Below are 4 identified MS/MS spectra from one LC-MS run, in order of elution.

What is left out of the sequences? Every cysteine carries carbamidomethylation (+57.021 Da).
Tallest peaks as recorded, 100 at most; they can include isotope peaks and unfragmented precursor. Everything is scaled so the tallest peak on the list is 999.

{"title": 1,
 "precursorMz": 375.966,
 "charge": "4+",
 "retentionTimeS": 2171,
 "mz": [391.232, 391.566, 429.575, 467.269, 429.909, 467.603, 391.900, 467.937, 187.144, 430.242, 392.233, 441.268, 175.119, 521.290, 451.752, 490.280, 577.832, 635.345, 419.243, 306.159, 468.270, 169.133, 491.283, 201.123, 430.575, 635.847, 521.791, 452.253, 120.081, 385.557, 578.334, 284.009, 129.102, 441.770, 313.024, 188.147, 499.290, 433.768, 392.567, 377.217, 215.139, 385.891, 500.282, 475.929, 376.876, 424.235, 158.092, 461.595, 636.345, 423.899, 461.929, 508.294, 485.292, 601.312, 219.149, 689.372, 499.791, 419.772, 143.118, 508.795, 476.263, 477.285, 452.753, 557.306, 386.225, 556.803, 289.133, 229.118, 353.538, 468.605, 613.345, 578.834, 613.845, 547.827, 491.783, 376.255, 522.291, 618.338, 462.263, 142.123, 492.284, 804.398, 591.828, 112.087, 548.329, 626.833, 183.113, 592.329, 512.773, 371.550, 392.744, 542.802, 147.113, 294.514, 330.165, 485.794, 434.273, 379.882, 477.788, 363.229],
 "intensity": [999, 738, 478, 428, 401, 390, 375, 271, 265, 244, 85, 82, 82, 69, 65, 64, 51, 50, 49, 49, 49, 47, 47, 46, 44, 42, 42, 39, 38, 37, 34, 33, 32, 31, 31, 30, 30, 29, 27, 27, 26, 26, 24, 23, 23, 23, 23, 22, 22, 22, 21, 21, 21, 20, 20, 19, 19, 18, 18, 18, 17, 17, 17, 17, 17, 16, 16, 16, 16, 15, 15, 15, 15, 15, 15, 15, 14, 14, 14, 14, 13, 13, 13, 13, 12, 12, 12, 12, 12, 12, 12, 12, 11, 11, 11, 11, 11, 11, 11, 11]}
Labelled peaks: 112.087 [R-NH3 immonium] | 158.092 [y1-NH3+] | 175.119 [y1+] | 187.144 [a2+] | 188.147 [a2+ iso1] | 201.123 [internal LD-CO] | 215.139 [b2+] | 229.118 [internal LD] | 289.133 [y2-NH3+] | 306.159 [y2+] | 330.165 [b3+] | 353.538 [y9+++] | 391.232 [y10+++] | 391.566 [y10+++ iso1] | 391.900 [y10+++ iso2] | 392.233 [y10+++ iso3] | 419.243 [y3+] | 429.575 [y11+++] | 429.909 [y11+++ iso1] | 430.242 [y11+++ iso2] | 430.575 [y11+++ iso3] | 441.268 [internal RGRA] | 451.752 [y8++] | 452.253 [y8++ iso1] | 452.753 [y8++ iso2] | 467.269 [y12+++] | 467.603 [y12+++ iso1] | 467.937 [y12+++ iso2] | 468.270 [y12+++ iso3] | 490.280 [y4+] | 521.290 [y9-NH3++] | 521.791 [y9-NH3++ iso1] | 522.291 [y9-NH3++ iso2] | 577.832 [y10-NH3++] | 578.334 [y10-NH3++ iso1] | 578.834 [y10-NH3++ iso2] | 601.312 [y5-NH3+] | 618.338 [y5+] | 635.345 [y11-NH3++] | 635.847 [y11-NH3++ iso1] | 636.345 [y11-NH3++ iso2] | 689.372 [y6+]
Best match: TLDLRGRAQALMR
Reliability: high, 99%

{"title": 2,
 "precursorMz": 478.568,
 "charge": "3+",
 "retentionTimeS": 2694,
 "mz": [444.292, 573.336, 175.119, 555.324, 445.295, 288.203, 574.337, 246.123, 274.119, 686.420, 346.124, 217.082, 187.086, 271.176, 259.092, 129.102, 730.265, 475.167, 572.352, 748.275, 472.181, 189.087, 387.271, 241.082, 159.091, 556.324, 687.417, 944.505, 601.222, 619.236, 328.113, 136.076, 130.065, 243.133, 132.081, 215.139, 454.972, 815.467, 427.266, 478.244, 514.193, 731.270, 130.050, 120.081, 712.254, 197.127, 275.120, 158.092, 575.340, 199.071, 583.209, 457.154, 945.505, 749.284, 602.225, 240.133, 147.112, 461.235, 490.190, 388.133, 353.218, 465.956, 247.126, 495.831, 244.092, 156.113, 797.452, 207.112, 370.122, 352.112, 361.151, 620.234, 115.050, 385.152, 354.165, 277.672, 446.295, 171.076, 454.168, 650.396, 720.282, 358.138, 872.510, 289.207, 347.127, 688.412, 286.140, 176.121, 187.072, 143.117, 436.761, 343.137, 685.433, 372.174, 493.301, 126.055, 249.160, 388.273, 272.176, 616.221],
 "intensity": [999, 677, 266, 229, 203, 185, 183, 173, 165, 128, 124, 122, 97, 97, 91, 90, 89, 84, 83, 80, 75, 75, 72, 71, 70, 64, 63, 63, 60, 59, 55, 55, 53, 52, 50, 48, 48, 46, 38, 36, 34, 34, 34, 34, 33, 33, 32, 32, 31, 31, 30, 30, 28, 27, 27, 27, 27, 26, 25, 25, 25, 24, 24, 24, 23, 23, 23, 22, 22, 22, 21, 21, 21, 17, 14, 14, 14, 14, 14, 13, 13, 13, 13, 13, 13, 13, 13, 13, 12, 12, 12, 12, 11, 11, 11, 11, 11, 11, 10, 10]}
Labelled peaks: 158.092 [y1-NH3+] | 159.091 [W immonium] | 175.119 [y1+] | 176.121 [y1+ iso1] | 187.072 [internal Q(deam)G] | 189.087 [internal SE-CO] | 199.071 [internal SE-H2O] | 215.139 [internal EL-CO] | 217.082 [internal SE] | 241.082 [internal EE-H2O] | 243.133 [internal EL] | 246.123 [a2+] | 247.126 [a2+ iso1] | 259.092 [internal EE] | 271.176 [y2-NH3+] | 274.119 [b2+] | 275.120 [b2+ iso1] | 286.140 [internal Q(deam)GV] | 288.203 [y2+] | 289.207 [y2+ iso1] | 328.113 [internal SEE-H2O] | 343.137 [b3-H2O+] | 346.124 [internal SEE] | 347.127 [internal SEE iso1] | 354.165 [internal EEL-H2O] | 361.151 [b3+] | 370.122 [internal EEE-H2O] | 372.174 [internal EEL] | 387.271 [y3+] | 388.133 [internal EEE] | 388.273 [y3+ iso1] | 427.266 [y4-NH3+] | 444.292 [y4+] | 445.295 [y4+ iso1] | 446.295 [y4+ iso2] | 472.181 [b4-H2O+] | 475.167 [internal SEEE] | 490.190 [b4+] | 573.336 [y5+] | 574.337 [y5+ iso1] | 575.340 [y5+ iso2] | 601.222 [b5-H2O+] | 602.225 [b5-H2O+ iso1] | 619.236 [b5+] | 620.234 [b5+ iso1] | 686.420 [y6+] | 687.417 [y6+ iso1] | 720.282 [a6+] | 730.265 [b6-H2O+] | 731.270 [b6-H2O+ iso1] | 748.275 [b6+] | 749.284 [b6+ iso1] | 797.452 [y7-H2O+] | 815.467 [y7+] | 944.505 [y8+] | 945.505 [y8+ iso1]
Best match: SWSEEELQ(deam)GVLR
Reliability: high, 99%

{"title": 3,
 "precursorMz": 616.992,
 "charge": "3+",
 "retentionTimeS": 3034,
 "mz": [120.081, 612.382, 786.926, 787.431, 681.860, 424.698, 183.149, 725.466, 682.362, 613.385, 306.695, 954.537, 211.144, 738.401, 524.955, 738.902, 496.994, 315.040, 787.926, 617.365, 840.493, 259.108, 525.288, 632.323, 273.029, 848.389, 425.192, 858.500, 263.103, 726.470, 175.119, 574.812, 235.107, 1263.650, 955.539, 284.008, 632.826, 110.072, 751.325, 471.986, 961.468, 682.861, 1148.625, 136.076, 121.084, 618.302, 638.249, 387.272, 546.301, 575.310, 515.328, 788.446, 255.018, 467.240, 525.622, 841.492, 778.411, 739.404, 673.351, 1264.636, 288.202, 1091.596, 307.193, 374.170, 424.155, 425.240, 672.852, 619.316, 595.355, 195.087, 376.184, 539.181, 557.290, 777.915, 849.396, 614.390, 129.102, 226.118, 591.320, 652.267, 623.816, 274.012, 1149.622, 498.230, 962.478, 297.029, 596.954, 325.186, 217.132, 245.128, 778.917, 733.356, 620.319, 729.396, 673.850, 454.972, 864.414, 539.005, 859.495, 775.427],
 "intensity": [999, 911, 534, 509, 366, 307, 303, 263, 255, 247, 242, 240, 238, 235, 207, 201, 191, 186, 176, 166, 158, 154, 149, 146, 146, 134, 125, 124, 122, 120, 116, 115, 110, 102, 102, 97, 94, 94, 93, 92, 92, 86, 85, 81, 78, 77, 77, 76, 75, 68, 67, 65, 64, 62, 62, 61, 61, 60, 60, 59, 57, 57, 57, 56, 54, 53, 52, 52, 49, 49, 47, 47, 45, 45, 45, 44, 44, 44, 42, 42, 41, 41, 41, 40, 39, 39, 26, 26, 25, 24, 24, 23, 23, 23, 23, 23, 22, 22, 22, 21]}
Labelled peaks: 110.072 [H immonium] | 120.081 [F immonium] | 121.084 [F immonium iso1] | 175.119 [y1+] | 183.149 [internal PL-CO] | 195.087 [internal GH] | 211.144 [internal PL] | 217.132 [internal FP-CO] | 226.118 [internal PQ] | 245.128 [internal FP] | 259.108 [b2-H2O+] | 288.202 [y2+] | 306.695 [y5++] | 307.193 [y5++ iso1] | 325.186 [internal PQV] | 374.170 [b3+] | 387.272 [y3+] | 424.155 [internal DGHN] | 425.240 [internal PLVD] | 515.328 [y4+] | 524.955 [y14+++] | 525.288 [y14+++ iso1] | 525.622 [y14+++ iso2] | 546.301 [y9++] | 574.812 [y10++] | 575.310 [y10++ iso1] | 595.355 [y5-NH3+] | 612.382 [y5+] | 613.385 [y5+ iso1] | 614.390 [y5+ iso2] | 619.316 [internal PLVDGH] | 620.319 [internal PLVDGH iso1] | 623.816 [y11-NH3++] | 632.323 [y11++] | 632.826 [y11++ iso1] | 672.852 [y12-H2O++] | 673.351 [y12-NH3++] | 673.850 [y12-NH3++ iso1] | 681.860 [y12++] | 682.362 [y12++ iso1] | 682.861 [y12++ iso2] | 725.466 [y6+] | 726.470 [y6+ iso1] | 729.396 [y13-H2O++] | 738.401 [y13++] | 738.902 [y13++ iso1] | 739.404 [y13++ iso2] | 777.915 [y14-H2O++] | 778.411 [y14-NH3++] | 778.917 [y14-NH3++ iso1] | 786.926 [y14++] | 787.431 [y14++ iso1] | 787.926 [y14++ iso2] | 840.493 [y7+] | 841.492 [y7+ iso1] | 954.537 [y8+] | 955.539 [y8+ iso1] | 1091.596 [y9+] | 1148.625 [y10+] | 1149.622 [y10+ iso1] | 1263.650 [y11+]
Best match: (ac)-SFPLVDGHNDLPQVLR
Reliability: high, 99%

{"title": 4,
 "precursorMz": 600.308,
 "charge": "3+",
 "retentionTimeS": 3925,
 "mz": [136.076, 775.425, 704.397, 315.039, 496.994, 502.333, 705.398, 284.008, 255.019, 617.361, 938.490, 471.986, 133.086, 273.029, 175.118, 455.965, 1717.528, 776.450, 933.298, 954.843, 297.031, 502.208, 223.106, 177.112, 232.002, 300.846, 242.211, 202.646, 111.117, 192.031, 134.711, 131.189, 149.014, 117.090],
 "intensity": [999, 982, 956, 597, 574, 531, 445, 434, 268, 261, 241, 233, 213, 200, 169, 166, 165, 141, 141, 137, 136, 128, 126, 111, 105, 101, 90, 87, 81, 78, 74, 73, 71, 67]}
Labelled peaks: 136.076 [Y immonium] | 175.118 [y1+] | 502.333 [y4+] | 617.361 [y5+] | 704.397 [y6+] | 705.398 [y6+ iso1] | 775.425 [y7+] | 938.490 [y8+]
Best match: LGMMIDLSYASDTLIR
Reliability: fairly high, 90%

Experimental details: Taxonomy: Homo sapiens. Protease for the digest: trypsin. How were the ions fragmented? By HCD.